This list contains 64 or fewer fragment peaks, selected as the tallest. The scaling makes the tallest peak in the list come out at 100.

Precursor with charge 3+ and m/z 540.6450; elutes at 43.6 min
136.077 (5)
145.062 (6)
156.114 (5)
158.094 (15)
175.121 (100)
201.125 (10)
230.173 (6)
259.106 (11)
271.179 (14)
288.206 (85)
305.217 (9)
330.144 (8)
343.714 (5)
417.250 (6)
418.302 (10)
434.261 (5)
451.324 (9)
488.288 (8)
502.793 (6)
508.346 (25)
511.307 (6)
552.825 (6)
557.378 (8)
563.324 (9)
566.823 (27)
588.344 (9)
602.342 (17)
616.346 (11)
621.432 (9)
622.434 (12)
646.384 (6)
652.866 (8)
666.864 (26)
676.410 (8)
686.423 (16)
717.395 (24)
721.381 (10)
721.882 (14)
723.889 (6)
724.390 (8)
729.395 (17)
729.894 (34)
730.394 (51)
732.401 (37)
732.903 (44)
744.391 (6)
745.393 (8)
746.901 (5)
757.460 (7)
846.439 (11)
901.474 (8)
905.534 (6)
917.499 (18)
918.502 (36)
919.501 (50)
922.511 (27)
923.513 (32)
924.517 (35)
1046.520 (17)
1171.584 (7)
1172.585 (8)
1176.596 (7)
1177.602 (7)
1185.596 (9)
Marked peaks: 175.121: y1, 288.206: y2, 566.823: b7²⁺, 666.864: b9²⁺, 717.395: y6, 1046.520: y9, 602.342: b8²⁺, 686.423: b3-NH3, 158.094: y1-NH3, 271.179: y2-NH3, 846.439: y7, 616.346: y5, 418.302: b1, 1185.596: y10-NH3, 305.217: intact tag, 488.288: y4, 557.378: b2-NH3, 757.460: b4-NH3, 417.250: y3, 502.793: b6²⁺, 343.714: b3-NH3²⁺
Candidate: (+304.21)-LREAETQAEIR
Match confidence: confident
Bonds covered: 9 of 10 | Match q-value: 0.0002 | Species: Mus musculus | Stretches of unproven order: E3-A4

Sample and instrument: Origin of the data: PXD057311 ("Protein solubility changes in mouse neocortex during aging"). Sample source (organism): Mus musculus. Neocortex tissue fractions run on short gels, in-gel trypsin digestion, TMT 18-plex labelling, pooling, basic pH reverse phase fractionation, nano C18 LC-MS/MS (90 min gradient) in data-dependent HCD mode on an Orbitrap. The sample: run type: fraction series; material: neocortex; fraction: basic pH fraction 42. The proteins had been digested by trypsin. MS2 spectra: HCD, acquired on Orbitrap Exploris 480.